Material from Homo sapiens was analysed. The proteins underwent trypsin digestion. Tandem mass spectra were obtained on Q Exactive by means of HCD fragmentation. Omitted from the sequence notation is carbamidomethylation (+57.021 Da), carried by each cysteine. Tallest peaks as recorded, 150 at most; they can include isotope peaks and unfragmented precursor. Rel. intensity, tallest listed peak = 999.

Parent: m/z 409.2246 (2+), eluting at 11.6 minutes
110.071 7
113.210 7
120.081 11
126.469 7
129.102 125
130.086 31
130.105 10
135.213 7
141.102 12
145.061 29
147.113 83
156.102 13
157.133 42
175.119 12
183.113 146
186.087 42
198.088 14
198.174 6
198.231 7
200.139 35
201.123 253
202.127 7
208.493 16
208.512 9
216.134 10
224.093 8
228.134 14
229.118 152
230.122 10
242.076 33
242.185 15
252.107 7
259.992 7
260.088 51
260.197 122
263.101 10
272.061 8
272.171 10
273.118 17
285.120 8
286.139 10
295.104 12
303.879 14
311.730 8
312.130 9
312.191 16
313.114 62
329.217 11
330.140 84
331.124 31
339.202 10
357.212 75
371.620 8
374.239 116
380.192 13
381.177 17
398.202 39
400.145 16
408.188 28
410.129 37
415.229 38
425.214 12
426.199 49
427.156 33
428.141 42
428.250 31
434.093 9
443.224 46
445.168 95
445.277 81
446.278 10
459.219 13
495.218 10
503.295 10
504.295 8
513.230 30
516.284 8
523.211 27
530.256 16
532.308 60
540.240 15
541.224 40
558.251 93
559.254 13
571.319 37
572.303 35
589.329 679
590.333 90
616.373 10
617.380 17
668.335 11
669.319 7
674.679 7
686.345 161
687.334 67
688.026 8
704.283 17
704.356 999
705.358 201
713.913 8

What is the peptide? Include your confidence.
- IDGSANLK	99%

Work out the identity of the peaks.
y(1)	147.113
y(2)	260.197
y(3)	374.239
y(4)	445.277
y(5)	532.308
y(6)	589.329
y(7)	704.356
b(2)	229.118
b(3)	286.139
b(6)	558.251
y(1)-H2O	129.102
y(1)-NH3	130.086
y(2)-H2O	242.185
y(3)-NH3	357.212
y(4)-NH3	428.250
y(6)-H2O	571.319
y(6)-NH3	572.303
y(7)-H2O	686.345
y(7)-NH3	687.334
b(5)-H2O	426.199
b(6)-H2O	540.240
b(6)-NH3	541.224
a(2)	201.123
a(6)	530.256
internal GS	145.061
internal AN	186.087
internal NL-CO	200.139
internal NL	228.134
internal DGS-H2O	242.076
internal DGS	260.088
internal SAN	273.118
internal GSAN	330.140
internal DGSA	331.124
y(1)-H2O iso1	130.105
a(2) iso1	202.127
b(2) iso1	230.122
y(4) iso1	446.278
b(6) iso1	559.254
y(6) iso1	590.333
y(7) iso1	705.358

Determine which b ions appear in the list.
b2, b3 and b6.

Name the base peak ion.
The ion y(7) accounts for m/z 704.356: the last 7 residues (DGSANLK), charge 1+.

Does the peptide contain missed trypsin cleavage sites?
There are none.

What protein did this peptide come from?
Sodium/potassium-transporting ATPase subunit beta-3 (ATP1B3, P54709), residues 252 to 259.